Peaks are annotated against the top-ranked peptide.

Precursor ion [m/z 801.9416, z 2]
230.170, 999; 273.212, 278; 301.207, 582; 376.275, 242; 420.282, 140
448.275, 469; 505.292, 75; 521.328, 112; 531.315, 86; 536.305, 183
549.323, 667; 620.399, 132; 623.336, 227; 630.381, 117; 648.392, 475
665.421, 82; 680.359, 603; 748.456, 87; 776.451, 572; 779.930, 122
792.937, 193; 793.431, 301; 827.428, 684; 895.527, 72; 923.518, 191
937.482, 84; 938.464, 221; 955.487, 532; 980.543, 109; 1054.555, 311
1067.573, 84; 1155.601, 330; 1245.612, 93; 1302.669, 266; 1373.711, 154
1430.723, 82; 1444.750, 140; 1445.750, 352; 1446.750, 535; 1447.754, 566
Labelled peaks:
* 230.170 = whole tag
* 273.212 = a1
* 301.207 = b1
* 376.275 = y1
* 420.282 = a2
* 448.275 = b2
* 521.328 = a3
* 531.315 = b3-H2O
* 536.305 = y2
* 549.323 = b3
* 620.399 = a4
* 623.336 = y3
* 630.381 = b4-H2O
* 648.392 = b4
* 680.359 = y4
* 748.456 = a5
* 776.451 = b5
* 792.937 = precursor-H2O++
* 793.431 = precursor-NH3++
* 827.428 = y5
* 895.527 = a6
* 923.518 = b6
* 937.482 = y6-H2O
* 938.464 = y6-NH3
* 955.487 = y6
* 980.543 = b7
* 1054.555 = y7
* 1067.573 = b8
* 1155.601 = y8
* 1302.669 = y9
Peptide: [TMT6plex]-AFTVQFGSC[Carbamidomethyl]K[TMT6plex]
How sure: very strong, 99%
Mods: a TMT 6/10/11-plex tag on the N-terminus, carbamidomethylation on C9 and a TMT 6/10/11-plex tag on K10; Molecular formula: C67[13C]8H117N15[15N]2O19S; Precursor mass error: +2.8 ppm; Bond coverage: 9 of 9; Protein match: Photosystem I reaction center subunit N, chloroplastic (PSAN, P49107); Position in protein: 118-127; Organism: Arabidopsis thaliana; Precursor neutral mass: 1601.869 Da; Stretches of unproven order: none

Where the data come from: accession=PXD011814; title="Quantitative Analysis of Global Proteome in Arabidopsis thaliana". Source species: Arabidopsis thaliana. Conditions of this sample: material: seedling. The enzyme used for digestion was trypsin. The spectra come from Q Exactive, and fragmentation was by HCD.